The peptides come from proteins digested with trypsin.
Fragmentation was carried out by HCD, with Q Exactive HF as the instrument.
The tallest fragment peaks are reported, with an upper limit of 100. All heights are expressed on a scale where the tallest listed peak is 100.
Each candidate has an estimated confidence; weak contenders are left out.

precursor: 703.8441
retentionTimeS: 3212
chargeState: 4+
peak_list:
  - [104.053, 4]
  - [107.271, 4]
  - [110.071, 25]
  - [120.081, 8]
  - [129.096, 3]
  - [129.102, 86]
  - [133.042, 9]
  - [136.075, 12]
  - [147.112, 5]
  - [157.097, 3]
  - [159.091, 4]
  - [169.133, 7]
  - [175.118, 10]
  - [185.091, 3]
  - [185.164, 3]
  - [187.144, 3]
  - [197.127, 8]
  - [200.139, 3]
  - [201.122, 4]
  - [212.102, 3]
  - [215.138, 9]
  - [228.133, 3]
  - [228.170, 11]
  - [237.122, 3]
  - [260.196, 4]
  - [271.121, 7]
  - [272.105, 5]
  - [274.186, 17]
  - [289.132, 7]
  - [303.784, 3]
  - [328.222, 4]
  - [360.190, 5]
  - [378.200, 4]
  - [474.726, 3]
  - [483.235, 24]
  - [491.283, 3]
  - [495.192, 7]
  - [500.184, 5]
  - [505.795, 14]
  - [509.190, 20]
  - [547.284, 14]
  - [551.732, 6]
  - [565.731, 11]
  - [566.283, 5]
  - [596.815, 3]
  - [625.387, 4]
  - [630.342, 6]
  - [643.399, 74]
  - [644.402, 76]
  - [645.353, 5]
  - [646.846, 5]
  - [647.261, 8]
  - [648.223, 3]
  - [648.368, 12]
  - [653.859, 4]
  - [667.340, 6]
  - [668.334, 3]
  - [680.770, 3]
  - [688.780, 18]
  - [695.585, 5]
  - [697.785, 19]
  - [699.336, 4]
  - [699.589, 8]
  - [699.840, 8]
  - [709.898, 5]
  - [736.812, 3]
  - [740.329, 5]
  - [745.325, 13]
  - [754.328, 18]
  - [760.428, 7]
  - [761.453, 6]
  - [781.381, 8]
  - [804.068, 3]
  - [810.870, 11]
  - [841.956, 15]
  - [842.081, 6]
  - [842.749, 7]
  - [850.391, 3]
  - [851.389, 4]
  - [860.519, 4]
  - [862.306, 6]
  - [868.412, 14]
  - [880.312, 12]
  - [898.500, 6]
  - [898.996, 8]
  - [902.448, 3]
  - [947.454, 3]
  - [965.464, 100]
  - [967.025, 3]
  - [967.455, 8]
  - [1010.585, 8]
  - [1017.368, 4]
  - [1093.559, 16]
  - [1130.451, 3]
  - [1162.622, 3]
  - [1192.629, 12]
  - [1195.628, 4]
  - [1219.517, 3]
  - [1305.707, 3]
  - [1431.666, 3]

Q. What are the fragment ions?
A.
ion	m/z
imm(M)	104.053
imm(H)	110.071
a1	133.042
imm(Y)	136.075
int PS-CO	157.097
y1	175.118
int PS	185.091
int TL-CO	187.144
int TL-H2O	197.127
int TL	215.138
int VK	228.170
b2-H2O	271.121
b2-NH3	272.105
y2	274.186
b2	289.132
int TLI	328.222
int LYT-H2O	360.190
int LYT	378.200
y8-NH3++	474.726
y8++	483.235
int LYTL	491.283
b8-H2O++	500.184
b8++	509.190
y9++	547.284
b9++	565.731
y10++	596.815
b10++	647.261
b5	648.223
y5	667.340
b11-H2O++	688.780
b11++	697.785
p-H2O++++	699.336
p-NH3++++	699.589
p-NH3++++ isotope	699.840
y12++	709.898
b12-H2O++	745.325
b12++	754.328
y13++	760.428
y6	781.381
b13++	810.870
y14++	841.956
y21+++	842.081
y7-NH3	851.389
b7-H2O	862.306
y7	868.412
b7	880.312
y15++	898.500
y15++ isotope	898.996
y8-H2O	947.454
y8	965.464
y16++	967.025
b8	1017.368
y9	1093.559
b9	1130.451
y10	1192.629
y11	1305.707

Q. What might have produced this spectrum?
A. C(cam)KDDEMTHLYTLIVKPSNTYEVR - 95%